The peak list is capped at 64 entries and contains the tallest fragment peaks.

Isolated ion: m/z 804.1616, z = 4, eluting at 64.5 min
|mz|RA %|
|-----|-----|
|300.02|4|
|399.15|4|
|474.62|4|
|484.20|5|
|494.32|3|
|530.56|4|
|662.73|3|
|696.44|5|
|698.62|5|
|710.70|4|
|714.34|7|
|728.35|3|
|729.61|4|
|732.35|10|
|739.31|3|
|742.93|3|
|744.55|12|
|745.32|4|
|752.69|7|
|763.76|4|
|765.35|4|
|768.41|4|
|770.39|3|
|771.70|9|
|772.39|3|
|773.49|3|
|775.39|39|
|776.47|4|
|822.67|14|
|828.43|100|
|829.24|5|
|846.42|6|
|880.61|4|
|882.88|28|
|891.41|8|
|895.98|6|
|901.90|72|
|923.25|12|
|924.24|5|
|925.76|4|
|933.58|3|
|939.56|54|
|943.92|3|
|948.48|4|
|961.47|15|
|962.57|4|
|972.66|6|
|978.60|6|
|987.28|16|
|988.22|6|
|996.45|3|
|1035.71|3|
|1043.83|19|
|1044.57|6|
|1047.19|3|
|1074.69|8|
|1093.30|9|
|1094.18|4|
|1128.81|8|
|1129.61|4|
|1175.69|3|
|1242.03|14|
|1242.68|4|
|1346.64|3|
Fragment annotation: 732.35 = b7; 744.55 = y13++; 822.67 = y14++; 828.43 = y22+++; 882.88 = y23+++; 901.90 = y24+++; 923.25 = y16++; 939.56 = y25+++; 961.47 = b18++; 987.28 = y17++; 1043.83 = y18++; 1093.30 = y19++; 1128.81 = b11 or y20++; 1242.03 = y22++
Call: SPDVLGYPEAVLQNSRPPSEEPIHQLQGR (very high, 99%)
Molecular formula: C140H221N41O46
Share of listed intensity explained: 60%
Bond coverage: 11 of 28
Stretches of unproven order: S1-V4, P8-A10, N14-S15, S19-R29

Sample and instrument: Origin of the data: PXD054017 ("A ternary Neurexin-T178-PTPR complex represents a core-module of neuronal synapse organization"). Species listed for the study: Mus musculus and Rattus norvegicus. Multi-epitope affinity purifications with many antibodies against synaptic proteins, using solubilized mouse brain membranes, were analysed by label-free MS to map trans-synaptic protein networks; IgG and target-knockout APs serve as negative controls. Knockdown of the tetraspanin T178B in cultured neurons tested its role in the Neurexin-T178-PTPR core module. The sample: material: brain membrane fraction; treatment: affinity purification with anti-NRX1A; method: Orbitrap Elite, CID top10. Digestion protease: trypsin. Which fragmentation method? CID. Low-resolution MS/MS; allow 0.5 m/z on fragment masses.